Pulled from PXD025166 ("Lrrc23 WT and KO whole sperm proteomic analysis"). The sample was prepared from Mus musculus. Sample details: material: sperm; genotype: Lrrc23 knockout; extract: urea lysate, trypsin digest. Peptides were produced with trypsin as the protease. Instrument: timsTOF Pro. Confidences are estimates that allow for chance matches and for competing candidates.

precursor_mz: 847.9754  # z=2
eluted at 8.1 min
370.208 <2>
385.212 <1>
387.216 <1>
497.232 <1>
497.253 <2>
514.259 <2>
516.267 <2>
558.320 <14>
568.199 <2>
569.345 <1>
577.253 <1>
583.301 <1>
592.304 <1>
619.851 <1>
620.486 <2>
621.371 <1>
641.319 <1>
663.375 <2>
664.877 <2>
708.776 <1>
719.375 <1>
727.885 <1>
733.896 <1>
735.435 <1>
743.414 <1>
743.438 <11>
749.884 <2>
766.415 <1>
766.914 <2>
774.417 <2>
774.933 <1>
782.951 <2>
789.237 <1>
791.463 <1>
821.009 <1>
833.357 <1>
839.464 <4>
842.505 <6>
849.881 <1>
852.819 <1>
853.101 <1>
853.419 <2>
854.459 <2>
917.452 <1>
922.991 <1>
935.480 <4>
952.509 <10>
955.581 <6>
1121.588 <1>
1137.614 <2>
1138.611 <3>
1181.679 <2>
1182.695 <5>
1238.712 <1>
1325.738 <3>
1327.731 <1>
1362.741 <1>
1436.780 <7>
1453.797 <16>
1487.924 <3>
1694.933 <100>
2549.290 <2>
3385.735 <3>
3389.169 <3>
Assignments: b3 (370.208), y4-17 (387.216), b5-17 (497.232), b5 (514.259), y6 (558.320), y12^2 (619.851), y13^2 (663.375), y7 (743.438), b15-17^2 (766.415), b15-17^2 isotope (766.914), b15^2 (774.933), p-17^2 (839.464), y8 (842.505), b9-17 (935.480), b9 (952.509), y9 (955.581), b10 (1137.614), y11 (1181.679), y12 (1238.712), y13 (1325.738), b13 (1362.741), y14-17 (1436.780), y14 (1453.797), p (1694.933)
Proposed peptides:
1. LQQSGPELVK[Carbamidomethyl]PGASVK (prob. 90%)
Precursor error: -0.0 ppm
Matched intensity: 75%
Cleavages seen: 10 of 15
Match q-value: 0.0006